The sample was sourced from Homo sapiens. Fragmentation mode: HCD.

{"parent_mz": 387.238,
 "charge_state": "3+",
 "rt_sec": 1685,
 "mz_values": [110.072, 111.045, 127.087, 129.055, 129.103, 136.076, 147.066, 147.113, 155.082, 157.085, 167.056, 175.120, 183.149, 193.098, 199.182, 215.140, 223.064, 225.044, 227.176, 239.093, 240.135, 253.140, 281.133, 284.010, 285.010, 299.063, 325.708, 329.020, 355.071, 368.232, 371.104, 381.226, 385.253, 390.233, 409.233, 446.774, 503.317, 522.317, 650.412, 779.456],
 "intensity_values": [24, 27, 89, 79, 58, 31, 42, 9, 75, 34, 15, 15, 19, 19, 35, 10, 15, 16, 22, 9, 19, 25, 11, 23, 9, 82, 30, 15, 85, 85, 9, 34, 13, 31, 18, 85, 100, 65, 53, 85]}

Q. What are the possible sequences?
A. GPLLEKIRPH [high, 99%]

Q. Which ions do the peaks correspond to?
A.
ion	m/z
y3	409.233
y4	522.317
y5	650.412
y5^2	325.708
y6	779.456
y6^2	390.233
y7^2	446.774
y8^2	503.317
y9^3	368.232
b2	155.082
a2	127.087
internal-LL-28	199.182
internal-LL	227.176
imm. H	110.072